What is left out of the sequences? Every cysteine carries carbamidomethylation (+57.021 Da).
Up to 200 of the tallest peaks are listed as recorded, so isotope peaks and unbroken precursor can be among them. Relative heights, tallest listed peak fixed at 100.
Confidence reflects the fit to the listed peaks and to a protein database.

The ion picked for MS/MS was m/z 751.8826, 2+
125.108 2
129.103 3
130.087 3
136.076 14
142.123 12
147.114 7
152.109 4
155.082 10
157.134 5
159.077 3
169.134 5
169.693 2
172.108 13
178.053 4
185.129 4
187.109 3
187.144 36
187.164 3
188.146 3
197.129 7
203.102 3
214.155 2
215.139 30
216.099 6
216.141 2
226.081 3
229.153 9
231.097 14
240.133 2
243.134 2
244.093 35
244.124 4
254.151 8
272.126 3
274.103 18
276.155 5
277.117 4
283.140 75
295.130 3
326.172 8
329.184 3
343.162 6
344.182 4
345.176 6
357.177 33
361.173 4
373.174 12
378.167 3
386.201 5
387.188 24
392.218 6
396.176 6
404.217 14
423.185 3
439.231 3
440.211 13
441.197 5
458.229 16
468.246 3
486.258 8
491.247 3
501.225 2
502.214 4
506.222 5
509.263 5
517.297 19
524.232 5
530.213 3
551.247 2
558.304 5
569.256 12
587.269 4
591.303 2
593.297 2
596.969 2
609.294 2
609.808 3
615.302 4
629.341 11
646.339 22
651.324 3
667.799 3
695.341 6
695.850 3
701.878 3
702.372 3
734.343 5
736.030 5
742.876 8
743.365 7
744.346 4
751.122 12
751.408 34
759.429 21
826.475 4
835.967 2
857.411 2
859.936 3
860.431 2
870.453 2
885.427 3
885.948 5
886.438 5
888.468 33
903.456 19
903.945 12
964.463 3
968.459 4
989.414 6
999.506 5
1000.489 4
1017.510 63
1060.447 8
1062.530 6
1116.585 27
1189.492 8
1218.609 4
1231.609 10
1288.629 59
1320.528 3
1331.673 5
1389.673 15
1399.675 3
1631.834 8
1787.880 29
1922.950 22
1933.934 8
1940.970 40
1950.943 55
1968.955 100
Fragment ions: 129.103 -> y1-H2O, 130.087 -> y1-NH3, 147.114 -> y1, 187.144 -> a2, 188.146 -> a2 iso1, 197.129 -> b2-H2O, 215.139 -> b2, 216.141 -> b2 iso1, 254.151 -> b3-H2O, 272.126 -> internal GDV, 274.103 -> internal TGD, 276.155 -> y2, 373.174 -> internal TGDV, 386.201 -> y3-H2O, 387.188 -> b4, 404.217 -> y3, 468.246 -> b5-H2O, 486.258 -> b5, 509.263 -> y8 2+, 517.297 -> y4, 615.302 -> b6, 646.339 -> y5, 695.341 -> y12 2+, 742.876 -> precursor-H2O 2+, 743.365 -> precursor-NH3 2+, 744.346 -> b7, 759.429 -> y6, 857.411 -> b8, 870.453 -> y7-H2O, 888.468 -> y7, 968.459 -> b9-H2O, 999.506 -> y8-H2O, 1000.489 -> y8-NH3, 1017.510 -> y8, 1116.585 -> y9, 1231.609 -> y10, 1288.629 -> y11, 1389.673 -> y12
ID: LTGDVEELEIQEK (confidence 99%)
Mods: none; Calculated monoisotopic mass: 1501.7512 Da; Precursor error: -0.3 ppm; Bonds covered: 12 of 12; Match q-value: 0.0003; From protein: Cleavage and polyadenylation specificity factor subunit 3 (CPSF3, Q9UKF6); Protein positions: 533-545; Observed mass: 1501.751 Da

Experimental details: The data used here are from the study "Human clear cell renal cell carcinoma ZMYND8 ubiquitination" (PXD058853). Species: Homo sapiens. Digestion enzyme: trypsin. Acquisition was done on LTQ Orbitrap Elite. Processing: isotope clusters collapsed and converted to charge 1; other peaks left as measured.